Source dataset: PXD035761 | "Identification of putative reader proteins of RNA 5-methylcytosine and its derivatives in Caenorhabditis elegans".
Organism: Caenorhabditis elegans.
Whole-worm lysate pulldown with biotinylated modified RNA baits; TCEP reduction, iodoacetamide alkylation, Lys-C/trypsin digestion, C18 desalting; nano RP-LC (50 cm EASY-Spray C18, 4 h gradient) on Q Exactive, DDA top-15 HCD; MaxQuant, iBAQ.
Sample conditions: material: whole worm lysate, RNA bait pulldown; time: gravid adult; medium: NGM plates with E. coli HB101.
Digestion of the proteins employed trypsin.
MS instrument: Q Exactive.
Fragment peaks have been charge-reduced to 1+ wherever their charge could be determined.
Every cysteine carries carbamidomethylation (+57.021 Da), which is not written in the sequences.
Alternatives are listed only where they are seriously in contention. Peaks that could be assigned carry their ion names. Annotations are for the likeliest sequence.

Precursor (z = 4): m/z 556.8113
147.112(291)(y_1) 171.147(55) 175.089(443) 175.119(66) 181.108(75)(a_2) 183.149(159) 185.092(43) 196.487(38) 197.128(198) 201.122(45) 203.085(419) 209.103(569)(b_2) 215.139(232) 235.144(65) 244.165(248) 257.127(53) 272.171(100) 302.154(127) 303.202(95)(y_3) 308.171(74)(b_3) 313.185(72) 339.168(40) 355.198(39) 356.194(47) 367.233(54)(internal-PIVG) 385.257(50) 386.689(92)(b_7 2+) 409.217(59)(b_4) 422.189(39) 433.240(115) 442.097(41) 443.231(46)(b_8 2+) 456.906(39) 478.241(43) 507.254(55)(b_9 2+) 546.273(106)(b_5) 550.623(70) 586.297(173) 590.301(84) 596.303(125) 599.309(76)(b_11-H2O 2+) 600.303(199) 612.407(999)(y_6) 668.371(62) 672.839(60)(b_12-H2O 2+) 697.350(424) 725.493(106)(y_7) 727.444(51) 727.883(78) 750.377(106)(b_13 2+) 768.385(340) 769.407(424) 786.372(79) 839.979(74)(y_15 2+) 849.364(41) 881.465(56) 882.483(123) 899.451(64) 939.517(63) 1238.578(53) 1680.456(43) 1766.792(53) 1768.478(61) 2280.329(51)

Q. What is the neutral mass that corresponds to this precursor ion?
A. From (m/z − 1.00728) × 4 we get 2223.216 Da.

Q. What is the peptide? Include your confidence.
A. AHVTHPELQTTFHLPIVGVK - firm, 99%